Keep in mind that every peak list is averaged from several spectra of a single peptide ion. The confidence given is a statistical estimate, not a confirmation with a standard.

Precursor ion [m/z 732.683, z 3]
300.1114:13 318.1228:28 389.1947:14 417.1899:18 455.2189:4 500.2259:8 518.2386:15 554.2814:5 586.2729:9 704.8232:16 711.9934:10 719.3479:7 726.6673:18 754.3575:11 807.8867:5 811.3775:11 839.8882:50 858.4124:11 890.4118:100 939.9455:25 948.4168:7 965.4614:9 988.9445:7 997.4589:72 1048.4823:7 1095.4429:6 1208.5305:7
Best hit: TTDVTGNVTVIM[Oxidation]NDKDEEAK (99%)
PTMs: oxidation on M12
Matched intensity: 93%
Cleavages seen: 11 of 19
Order not fixed by the main ion series: T9-V10, N13-D14, K15-K20
Interpreted peaks:
mz,ion
890.4118,y16^2
997.4589,y18^2
839.8882,y15^2
318.1228,b3
939.9455,y17^2
726.6673,parent-18^3
417.1899,b4
704.8232,y12^2
518.2386,b5
389.1947,a4
300.1114,b3-18
858.4124,y16-64^2
754.3575,y13^2
811.3775,y14^2
965.4614,y18-64^2
500.2259,b5-18
948.4168,y8
1208.5305,y10
719.3479,y6
988.9445,y18-17^2
1095.4429,y9
807.8867,y15-64^2

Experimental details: The sample derives from Zea mays. The experiment used CID for fragmentation.